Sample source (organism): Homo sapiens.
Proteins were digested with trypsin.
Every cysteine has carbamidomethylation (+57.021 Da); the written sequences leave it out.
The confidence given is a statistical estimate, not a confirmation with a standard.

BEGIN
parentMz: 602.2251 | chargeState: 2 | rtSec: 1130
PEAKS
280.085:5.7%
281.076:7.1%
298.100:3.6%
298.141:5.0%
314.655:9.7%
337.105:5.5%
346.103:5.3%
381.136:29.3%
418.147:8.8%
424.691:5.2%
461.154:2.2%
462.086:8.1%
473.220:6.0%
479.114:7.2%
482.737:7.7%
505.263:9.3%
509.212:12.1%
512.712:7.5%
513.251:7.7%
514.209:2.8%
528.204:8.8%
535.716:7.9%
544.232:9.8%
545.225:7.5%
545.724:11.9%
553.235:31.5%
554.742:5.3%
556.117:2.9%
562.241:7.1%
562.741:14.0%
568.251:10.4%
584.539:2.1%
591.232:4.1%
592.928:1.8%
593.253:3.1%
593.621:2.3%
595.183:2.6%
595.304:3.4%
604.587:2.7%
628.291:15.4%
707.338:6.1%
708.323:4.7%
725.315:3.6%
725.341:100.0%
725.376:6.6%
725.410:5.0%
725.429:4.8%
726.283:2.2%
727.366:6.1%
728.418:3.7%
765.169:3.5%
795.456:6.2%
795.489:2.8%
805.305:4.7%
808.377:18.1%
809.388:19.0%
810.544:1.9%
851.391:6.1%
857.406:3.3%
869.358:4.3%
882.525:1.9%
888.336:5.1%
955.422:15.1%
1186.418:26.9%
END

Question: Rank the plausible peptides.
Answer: CHT[Phospho]PPLY[Phospho]R
How sure: 0.99

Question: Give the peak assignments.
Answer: 280.09 b2-H2O, 298.10 b2, 314.66 y4(2+), 381.14 b3-H3PO4, 418.15 y2, 473.22 y7-H3PO4(2+), 479.11 b3, 514.21 y3-NH3, 553.24 parent-H3PO4(2+), 628.29 y4, 708.32 y5-NH3, 725.34 y5, 808.38 y6-H3PO4, 888.34 y6-H2O

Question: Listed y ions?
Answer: y2, y4 and y5.

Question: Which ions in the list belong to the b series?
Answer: b2 and b3.